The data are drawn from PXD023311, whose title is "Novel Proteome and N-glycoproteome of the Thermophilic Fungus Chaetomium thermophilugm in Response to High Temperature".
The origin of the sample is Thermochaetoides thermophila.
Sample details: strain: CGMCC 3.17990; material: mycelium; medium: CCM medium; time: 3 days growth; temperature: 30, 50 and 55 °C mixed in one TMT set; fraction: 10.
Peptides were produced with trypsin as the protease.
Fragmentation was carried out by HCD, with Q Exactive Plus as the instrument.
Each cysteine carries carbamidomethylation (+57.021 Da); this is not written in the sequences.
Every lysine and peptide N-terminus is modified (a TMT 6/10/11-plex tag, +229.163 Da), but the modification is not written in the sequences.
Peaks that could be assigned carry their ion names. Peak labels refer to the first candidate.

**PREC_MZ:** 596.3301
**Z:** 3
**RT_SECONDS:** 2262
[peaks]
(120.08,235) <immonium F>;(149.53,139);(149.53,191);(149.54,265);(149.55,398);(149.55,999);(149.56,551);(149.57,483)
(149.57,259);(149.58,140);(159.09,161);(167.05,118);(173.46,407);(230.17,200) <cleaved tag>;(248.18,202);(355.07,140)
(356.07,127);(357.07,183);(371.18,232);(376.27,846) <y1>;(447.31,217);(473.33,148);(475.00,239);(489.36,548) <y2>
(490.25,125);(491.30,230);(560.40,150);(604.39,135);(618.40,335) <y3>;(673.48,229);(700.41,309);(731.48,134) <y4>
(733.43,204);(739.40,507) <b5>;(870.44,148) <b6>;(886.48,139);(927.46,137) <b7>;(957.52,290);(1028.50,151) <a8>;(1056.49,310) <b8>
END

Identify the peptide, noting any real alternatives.
FGTGFMGELELK, 0.99

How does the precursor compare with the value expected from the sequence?
Error in ppm: -3.1 (calculated m/z 596.3320).

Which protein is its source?
Trehalase (CTHT_0056580, G0SCB0, Chaetomium thermophilum), residues 632 to 643.

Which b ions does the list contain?
b5, b6, b7 and b8.